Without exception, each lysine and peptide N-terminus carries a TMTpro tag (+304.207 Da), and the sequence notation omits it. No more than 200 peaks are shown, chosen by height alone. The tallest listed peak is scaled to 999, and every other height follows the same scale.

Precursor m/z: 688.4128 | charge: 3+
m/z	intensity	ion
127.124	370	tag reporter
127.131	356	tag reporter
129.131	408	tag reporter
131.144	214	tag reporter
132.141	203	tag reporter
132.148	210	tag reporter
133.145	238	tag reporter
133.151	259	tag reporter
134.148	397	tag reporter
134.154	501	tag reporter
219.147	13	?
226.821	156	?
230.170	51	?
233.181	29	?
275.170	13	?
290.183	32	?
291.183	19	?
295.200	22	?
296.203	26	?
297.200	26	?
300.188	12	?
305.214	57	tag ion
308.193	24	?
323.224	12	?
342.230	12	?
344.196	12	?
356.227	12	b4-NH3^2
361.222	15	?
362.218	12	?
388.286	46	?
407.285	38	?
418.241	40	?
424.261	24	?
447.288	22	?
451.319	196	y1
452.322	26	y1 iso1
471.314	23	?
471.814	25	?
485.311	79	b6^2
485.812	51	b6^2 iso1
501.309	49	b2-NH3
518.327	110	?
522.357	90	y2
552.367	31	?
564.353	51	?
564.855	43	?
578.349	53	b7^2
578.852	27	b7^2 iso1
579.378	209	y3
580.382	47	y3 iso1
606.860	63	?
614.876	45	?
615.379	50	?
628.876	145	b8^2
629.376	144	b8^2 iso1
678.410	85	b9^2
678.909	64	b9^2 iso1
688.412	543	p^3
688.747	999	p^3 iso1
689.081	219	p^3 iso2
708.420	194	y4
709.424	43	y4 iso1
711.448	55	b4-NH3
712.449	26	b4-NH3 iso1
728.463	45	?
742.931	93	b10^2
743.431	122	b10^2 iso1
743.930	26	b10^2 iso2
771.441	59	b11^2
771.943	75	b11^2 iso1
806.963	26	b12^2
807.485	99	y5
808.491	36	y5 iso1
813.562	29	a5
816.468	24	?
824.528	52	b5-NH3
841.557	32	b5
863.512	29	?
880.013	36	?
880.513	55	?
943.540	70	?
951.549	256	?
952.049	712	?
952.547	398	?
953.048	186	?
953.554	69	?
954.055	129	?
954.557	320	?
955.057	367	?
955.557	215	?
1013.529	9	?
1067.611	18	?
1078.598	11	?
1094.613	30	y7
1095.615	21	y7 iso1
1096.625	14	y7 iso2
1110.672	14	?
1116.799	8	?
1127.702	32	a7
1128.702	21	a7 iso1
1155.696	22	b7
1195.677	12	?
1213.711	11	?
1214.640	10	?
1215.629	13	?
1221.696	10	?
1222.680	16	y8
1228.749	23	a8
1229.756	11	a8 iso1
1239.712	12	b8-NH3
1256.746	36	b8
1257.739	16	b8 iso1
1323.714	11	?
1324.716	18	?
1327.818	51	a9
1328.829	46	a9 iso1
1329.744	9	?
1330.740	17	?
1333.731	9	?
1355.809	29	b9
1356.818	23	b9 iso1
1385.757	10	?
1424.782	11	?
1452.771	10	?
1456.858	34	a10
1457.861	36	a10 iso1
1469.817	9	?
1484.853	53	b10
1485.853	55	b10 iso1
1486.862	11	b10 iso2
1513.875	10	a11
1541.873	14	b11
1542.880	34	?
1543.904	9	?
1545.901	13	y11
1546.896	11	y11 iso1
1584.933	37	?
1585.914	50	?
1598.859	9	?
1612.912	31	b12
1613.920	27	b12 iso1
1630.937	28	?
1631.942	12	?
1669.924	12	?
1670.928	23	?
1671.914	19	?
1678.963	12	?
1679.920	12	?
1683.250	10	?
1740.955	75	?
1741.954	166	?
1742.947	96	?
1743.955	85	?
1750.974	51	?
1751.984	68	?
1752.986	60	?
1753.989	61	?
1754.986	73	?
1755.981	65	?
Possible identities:
1. GRPLIQWTVEGAK [0.99]
Molecular formula: C82[13C]14H157N21[15N]4O24 | Mass error: -0.9 ppm | Protein match: 3-deoxy-manno-octulosonate cytidylyltransferase (kdsB, Q6MPP1) | Protein positions: 26-38 | Neutral mass: 2062.217 Da | Residues the ladder does not order: G1-R2, P3-I5

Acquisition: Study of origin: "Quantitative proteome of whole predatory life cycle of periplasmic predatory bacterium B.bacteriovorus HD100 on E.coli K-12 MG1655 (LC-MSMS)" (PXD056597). The sample comes from Bdellovibrio bacteriovorus HD100. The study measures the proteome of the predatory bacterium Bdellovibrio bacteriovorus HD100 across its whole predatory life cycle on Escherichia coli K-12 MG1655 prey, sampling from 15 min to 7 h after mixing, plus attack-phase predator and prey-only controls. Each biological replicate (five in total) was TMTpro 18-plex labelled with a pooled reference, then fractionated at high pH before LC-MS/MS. Recorded for this sample: strain: HD100 and K-12 MG1655; material: cell pellet; genotype: wild type; medium: Ca/HEPES buffer. Proteins were cut into peptides with trypsin. Analysis was carried out on Orbitrap Fusion Lumos.